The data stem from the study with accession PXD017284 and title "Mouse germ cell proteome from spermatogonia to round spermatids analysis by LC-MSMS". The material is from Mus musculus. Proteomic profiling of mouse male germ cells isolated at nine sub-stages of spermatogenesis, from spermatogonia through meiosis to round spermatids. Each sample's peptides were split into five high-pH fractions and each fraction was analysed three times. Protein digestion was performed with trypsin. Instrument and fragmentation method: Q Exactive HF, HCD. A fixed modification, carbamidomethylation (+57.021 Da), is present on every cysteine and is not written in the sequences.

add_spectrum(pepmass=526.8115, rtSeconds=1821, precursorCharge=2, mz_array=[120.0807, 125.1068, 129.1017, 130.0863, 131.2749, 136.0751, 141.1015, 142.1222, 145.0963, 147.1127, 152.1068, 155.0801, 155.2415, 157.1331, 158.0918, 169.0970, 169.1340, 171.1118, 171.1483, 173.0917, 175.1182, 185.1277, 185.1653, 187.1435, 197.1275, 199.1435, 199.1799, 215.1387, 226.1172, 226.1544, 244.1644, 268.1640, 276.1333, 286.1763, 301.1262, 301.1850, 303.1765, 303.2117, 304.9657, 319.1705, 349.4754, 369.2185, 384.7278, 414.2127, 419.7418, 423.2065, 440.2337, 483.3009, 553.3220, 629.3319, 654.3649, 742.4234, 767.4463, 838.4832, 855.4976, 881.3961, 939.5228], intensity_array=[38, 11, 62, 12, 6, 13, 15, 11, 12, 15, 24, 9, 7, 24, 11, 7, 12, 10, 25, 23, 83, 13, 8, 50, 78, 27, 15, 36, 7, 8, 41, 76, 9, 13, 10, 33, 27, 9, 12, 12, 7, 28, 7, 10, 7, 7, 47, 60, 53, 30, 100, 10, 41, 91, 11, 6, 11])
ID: LTALTLHQR [secure, 99%]
Mods: none
Bonds covered: 8 of 8
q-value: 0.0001
Protein: Zinc finger protein 449 (Zfp449, Q8CB76)
Taxon: Mus musculus
Observed mass: 1051.608 Da
Order not fixed by the main ion series: none
Fragment assignments:
145.0963: internal TA-CO
155.0801: internal TA-H2O
157.1331: internal AL-CO
158.0918: y1-NH3
173.0917: internal TA
175.1182: y1
185.1277: internal AL
187.1435: a2
197.1275: b2-H2O
215.1387: b2
268.1640: b3-H2O
286.1763: b3
303.1765: y2
319.1705: y5-NH3^2
419.7418: y7^2
423.2065: y3-NH3
440.2337: y3
553.3220: y4
654.3649: y5
767.4463: y6
838.4832: y7
939.5228: y8